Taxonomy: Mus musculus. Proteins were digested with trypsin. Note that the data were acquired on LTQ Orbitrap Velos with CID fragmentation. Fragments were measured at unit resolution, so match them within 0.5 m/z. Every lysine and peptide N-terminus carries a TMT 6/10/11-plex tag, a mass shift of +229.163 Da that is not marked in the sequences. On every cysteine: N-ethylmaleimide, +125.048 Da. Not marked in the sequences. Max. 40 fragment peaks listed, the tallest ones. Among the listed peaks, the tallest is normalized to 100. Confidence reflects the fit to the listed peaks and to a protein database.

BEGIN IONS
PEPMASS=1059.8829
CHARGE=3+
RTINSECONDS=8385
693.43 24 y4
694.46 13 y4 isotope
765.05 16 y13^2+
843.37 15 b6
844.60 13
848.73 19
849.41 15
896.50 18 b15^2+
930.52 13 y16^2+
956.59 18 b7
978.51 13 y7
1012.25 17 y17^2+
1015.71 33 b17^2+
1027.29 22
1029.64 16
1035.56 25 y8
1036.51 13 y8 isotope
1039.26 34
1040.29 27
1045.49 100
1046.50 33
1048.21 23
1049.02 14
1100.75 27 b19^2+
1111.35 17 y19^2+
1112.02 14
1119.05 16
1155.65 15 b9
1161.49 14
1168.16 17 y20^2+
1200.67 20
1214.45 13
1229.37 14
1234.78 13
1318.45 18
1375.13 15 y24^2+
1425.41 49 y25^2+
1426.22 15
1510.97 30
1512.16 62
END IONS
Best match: VTNGELLAQYMAEAASELGPSTPYGK + a sodium ion in place of a proton (+21.982 Da) (site open)
Est. probability: 0.40
Next best: nothing close